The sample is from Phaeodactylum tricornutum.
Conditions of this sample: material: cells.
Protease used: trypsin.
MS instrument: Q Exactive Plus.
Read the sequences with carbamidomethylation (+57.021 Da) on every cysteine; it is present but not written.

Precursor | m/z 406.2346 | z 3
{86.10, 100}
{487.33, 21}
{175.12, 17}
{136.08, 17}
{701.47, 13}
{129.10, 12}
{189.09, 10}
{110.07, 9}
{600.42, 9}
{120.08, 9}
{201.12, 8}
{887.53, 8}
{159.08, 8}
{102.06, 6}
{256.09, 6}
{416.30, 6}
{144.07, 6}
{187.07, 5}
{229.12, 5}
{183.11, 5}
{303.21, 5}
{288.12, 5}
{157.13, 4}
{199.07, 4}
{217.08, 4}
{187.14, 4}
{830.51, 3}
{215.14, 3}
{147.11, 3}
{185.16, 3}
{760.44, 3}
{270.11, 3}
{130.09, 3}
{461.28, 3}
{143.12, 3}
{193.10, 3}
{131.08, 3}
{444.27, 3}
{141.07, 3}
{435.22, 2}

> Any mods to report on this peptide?
Nope.

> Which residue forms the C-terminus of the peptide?
That is arginine (R).

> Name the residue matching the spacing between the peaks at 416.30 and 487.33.
The distance between the peaks is 71.03, which fits the residue mass of alanine (A), 71.04.

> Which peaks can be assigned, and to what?
175.12: y1 +R
303.21: y2 +K
416.30: y3 +I
487.33: y4 +A
600.42: y5 +I
701.47: y6 +T
830.51: y7 +E
887.53: y8 +G
444.27: y8²⁺
229.12: b2 +ID
201.12: a2
131.08: internal-TG-CO
141.07: internal-TG-H2O
159.08: internal-TG
187.07: internal-GE
187.14: internal-TI-CO
189.09: internal-DT-CO
199.07: internal-DT-H2O
215.14: internal-TI
217.08: internal-DT
270.11: internal-TGE-H2O
288.12: internal-TGE
86.10: imm. L/I
102.06: imm. E

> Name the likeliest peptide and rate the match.
IDTGETIAIKR
Confidence: 0.99

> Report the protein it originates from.
Cyclin-dependent kinase 2 homolog (PTTT1_LOCUS46187, A0A8J9X7J1), residues 16 to 26.